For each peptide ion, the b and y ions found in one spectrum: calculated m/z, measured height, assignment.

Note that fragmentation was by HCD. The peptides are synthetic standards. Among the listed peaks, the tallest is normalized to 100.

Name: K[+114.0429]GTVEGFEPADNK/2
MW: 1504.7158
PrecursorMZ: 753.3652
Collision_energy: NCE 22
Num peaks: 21
147.113 19 y1
261.156 61 y2
300.167 23 b2
376.183 12 y3
401.214 21 b3
500.283 29 b4
544.273 100 y5
629.325 39 b5
673.315 24 y6
686.347 6 b6
820.384 8 y7
833.415 22 b7
877.405 53 y8
962.458 79 b8
1006.448 51 y9
1059.510 5 b9
1105.516 22 y10
1130.548 9 b10
1206.564 25 y11
1245.575 37 b11
1263.585 11 y12

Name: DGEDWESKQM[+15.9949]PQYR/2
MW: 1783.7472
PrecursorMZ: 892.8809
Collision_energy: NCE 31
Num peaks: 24
173.056 5 b2
175.119 21 y1
302.098 21 b3
338.182 10 y2
417.125 41 b4
527.261 13 y8²⁺
563.294 100 y4
591.782 8 y9²⁺
603.205 21 b5
684.822 51 y10²⁺
710.329 49 y5
732.247 23 b6
742.335 21 y11²⁺
806.857 3 y12²⁺
819.279 10 b7
835.367 46 y13²⁺
838.388 44 y6
947.374 5 b8
966.483 18 y7
1053.515 54 y8
1075.433 21 b9
1182.557 33 y9
1222.468 13 b10
1368.636 5 y10

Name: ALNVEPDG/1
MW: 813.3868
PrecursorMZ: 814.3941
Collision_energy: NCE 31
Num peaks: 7
185.128 19 b2
191.066 22 y2
288.119 77 y3
299.171 100 b3
398.240 41 b4
417.162 7 y4
527.282 20 b5

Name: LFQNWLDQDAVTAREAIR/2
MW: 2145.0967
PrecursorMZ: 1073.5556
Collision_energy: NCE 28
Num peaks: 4
175.119 20 y1
615.333 100 y11²⁺
986.574 80 y9
1229.660 40 y11

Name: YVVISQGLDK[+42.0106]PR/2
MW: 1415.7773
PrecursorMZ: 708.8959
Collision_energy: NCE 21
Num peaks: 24
175.119 1 y1
263.139 51 b2
272.172 35 y2
362.207 66 b3
428.238 3 y7²⁺
442.277 14 y3
471.754 8 y8²⁺
475.292 26 b4
528.296 11 y9²⁺
557.304 20 y4
562.324 11 b5
577.830 53 y10²⁺
627.364 3 y11²⁺
670.388 10 y5
690.382 13 b6
727.410 54 y6
747.404 6 b7
855.468 27 y7
860.488 7 b8
942.500 100 y8
975.515 8 b9
1055.584 52 y9
1145.620 18 b10
1154.653 33 y10

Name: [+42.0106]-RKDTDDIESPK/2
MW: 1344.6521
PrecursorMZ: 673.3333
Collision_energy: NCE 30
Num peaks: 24
147.113 17 y1
199.119 10 b1
244.166 100 y2
327.214 5 b2
329.661 1 b5²⁺
331.198 46 y3
387.175 9 b6²⁺
442.241 18 b3
443.717 3 b7²⁺
460.240 7 y4
508.238 3 b8²⁺
543.289 1 b4
551.754 6 b9²⁺
573.324 17 y5
600.281 3 b10²⁺
658.315 27 b5
688.351 10 y6
773.342 46 b6
886.427 9 b7
904.426 8 y8
1015.469 39 b8
1019.453 2 y9
1102.501 39 b9
1147.548 4 y10

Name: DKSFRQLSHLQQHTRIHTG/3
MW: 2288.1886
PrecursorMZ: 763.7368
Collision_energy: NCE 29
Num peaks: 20
177.087 2 y2
314.146 2 y3
539.281 2 y9²⁺
550.286 8 b9²⁺
595.823 4 y10²⁺
606.828 8 b10²⁺
634.331 2 b5
664.353 2 y11²⁺
670.857 7 b11²⁺
684.379 7 y6
734.886 4 b12²⁺
764.411 100 y13²⁺
821.438 7 y7
931.990 4 b15²⁺
949.496 6 y8
988.532 2 b16²⁺
1023.541 2 y17²⁺
1057.062 2 b17²⁺
1077.555 4 y9
1099.564 3 b9